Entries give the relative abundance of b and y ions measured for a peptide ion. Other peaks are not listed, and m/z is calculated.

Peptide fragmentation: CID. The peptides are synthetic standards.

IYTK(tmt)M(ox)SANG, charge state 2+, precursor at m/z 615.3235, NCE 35
- 577.81 (100) (b_8 2+);
- 520.79 (91) (b_7 2+);
- 477.25 (78) (y_7 2+);
- 953.49 (54) (y_7);
- 735.46 (50) (b_4);
- 1040.56 (49) (b_7);
- 852.44 (36) (y_6);
- 882.50 (34) (b_5);
- 495.19 (28) (y_5);
- 558.78 (24) (y_8 2+);
- 969.53 (24) (b_6);
- 441.75 (19) (b_5 2+);
- 277.15 (18) (b_2);
- 378.20 (18) (b_3);
- 485.27 (16) (b_6 2+);
- 190.08 (9) (y_2);
- 426.73 (9) (y_6 2+);
- 348.15 (8) (y_4);
- 261.12 (7) (y_3);
- 368.23 (4) (b_4 2+);
- 1116.56 (1) (y_8)

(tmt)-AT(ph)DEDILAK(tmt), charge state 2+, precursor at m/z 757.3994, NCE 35
- 1032.58 (100) (y_7);
- 673.48 (66) (y_4);
- 726.29 (62) (b_4);
- 917.55 (58) (y_6);
- 376.28 (42) (y_1);
- 841.32 (38) (b_5);
- 597.25 (36) (b_3);
- 560.40 (32) (y_3);
- 447.31 (25) (y_2);
- 788.51 (23) (y_5);
- 1067.49 (18) (b_7);
- 954.40 (17) (b_6);
- 1138.52 (16) (b_8);
- 482.22 (14) (b_2);
- 301.21 (10) (b_1);
- 516.79 (6) (y_7 2+);
- 607.30 (3) (y_8 2+);
- 1213.59 (3) (y_8);
- 459.28 (2) (y_6 2+)

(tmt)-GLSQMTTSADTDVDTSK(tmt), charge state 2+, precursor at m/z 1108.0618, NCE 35
- 564.36 (100) (y_3);
- 994.53 (90) (y_7);
- 1221.60 (81) (b_10);
- 778.45 (69) (y_5);
- 1437.67 (55) (b_12);
- 1651.77 (50) (b_14);
- 615.37 (37) (b_4);
- 746.41 (32) (b_5);
- 1267.62 (29) (y_10);
- 847.45 (28) (b_6);
- 1469.72 (28) (y_12);
- 948.50 (26) (b_7);
- 679.38 (24) (y_4);
- 1368.67 (24) (y_11);
- 1180.59 (21) (y_9);
- 1035.53 (20) (b_8);
- 376.28 (15) (y_1);
- 463.31 (13) (y_2);
- 893.48 (13) (y_6);
- 1600.76 (13) (y_13);
- 487.31 (12) (b_3);
- 400.28 (11) (b_2);
- 1536.74 (11) (b_13);
- 1815.85 (9) (y_15);
- 1322.65 (6) (b_11);
- 1752.82 (3) (b_15);
- 1839.85 (3) (b_16);
- 1728.82 (2) (y_14);
- 684.84 (1) (y_11 2+);
- 1109.55 (1) (y_8);
- 1928.93 (1) (y_16)

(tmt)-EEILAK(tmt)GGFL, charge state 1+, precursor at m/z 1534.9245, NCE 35
- 1142.72 (100) (b_6);
- 1403.83 (71) (b_9);
- 1199.74 (38) (b_7);
- 1256.76 (38) (b_8);
- 714.42 (26) (b_4);
- 785.46 (25) (b_5);
- 750.47 (23) (y_5);
- 821.51 (23) (y_6);
- 1176.72 (22) (y_9);
- 934.59 (19) (y_7);
- 601.34 (16) (b_3);
- 1047.68 (15) (y_8);
- 488.26 (12) (b_2)

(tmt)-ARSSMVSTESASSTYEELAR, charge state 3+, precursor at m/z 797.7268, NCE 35
- 765.85 (100) (y_14 2+);
- 1055.50 (98) (y_9);
- 780.39 (90) (y_6);
- 589.81 (83) (b_9 2+);
- 712.36 (83) (b_12 2+);
- 668.84 (81) (b_11 2+);
- 633.32 (71) (b_10 2+);
- 968.47 (62) (y_8);
- 881.44 (48) (y_7);
- 1213.57 (48) (y_11);
- 1109.03 (45) (b_19 2+);
- 762.41 (40) (b_5);
- 952.45 (38) (b_16 2+);
- 755.87 (36) (b_13 2+);
- 525.28 (33) (b_8 2+);
- 1126.54 (33) (y_10);
- 617.33 (31) (y_5);
- 488.28 (24) (y_4);
- 1016.97 (24) (b_17 2+);
- 861.48 (21) (b_6);
- 1073.51 (21) (b_18 2+);
- 474.76 (19) (b_7 2+);
- 607.29 (17) (y_11 2+);
- 359.24 (14) (y_3);
- 1178.60 (14) (b_9);
- 948.51 (12) (b_7);
- 806.40 (10) (b_14 2+);
- 1342.61 (10) (y_12);
- 431.24 (7) (b_6 2+);
- 457.31 (7) (b_2);
- 544.34 (7) (b_3);
- 671.81 (7) (y_12 2+);
- 722.33 (7) (y_13 2+);
- 887.93 (7) (b_15 2+);
- 1045.99 (7) (y_19 2+);
- 1049.56 (7) (b_8);
- 301.21 (5) (b_1);
- 381.71 (5) (b_5 2+);
- 563.77 (5) (y_10 2+);
- 631.37 (5) (b_4);
- 815.38 (5) (y_15 2+);
- 880.90 (5) (y_16 2+);
- 924.42 (5) (y_17 2+);
- 967.94 (5) (y_18 2+);
- 1265.64 (5) (b_10);
- 1336.67 (5) (b_11);
- 246.16 (2) (y_2);
- 390.70 (2) (y_6 2+);
- 441.22 (2) (y_7 2+);
- 484.74 (2) (y_8 2+);
- 1423.70 (2) (b_12);
- 1443.66 (2) (y_13);
- 1530.69 (2) (y_14)

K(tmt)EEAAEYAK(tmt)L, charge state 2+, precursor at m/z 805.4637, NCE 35
- 739.92 (100) (b_9 2+);
- 723.46 (25) (y_4);
- 887.47 (22) (b_6);
- 994.58 (20) (y_7);
- 487.31 (18) (b_2);
- 616.35 (18) (b_3);
- 489.36 (15) (y_2);
- 1121.57 (15) (b_8);
- 758.42 (14) (b_5);
- 1123.62 (14) (y_8);
- 560.40 (13) (y_3);
- 1050.53 (10) (b_7);
- 923.54 (9) (y_6);
- 687.39 (8) (b_4);
- 852.50 (8) (y_5);
- 561.29 (4) (b_8 2+);
- 1252.66 (1) (y_9)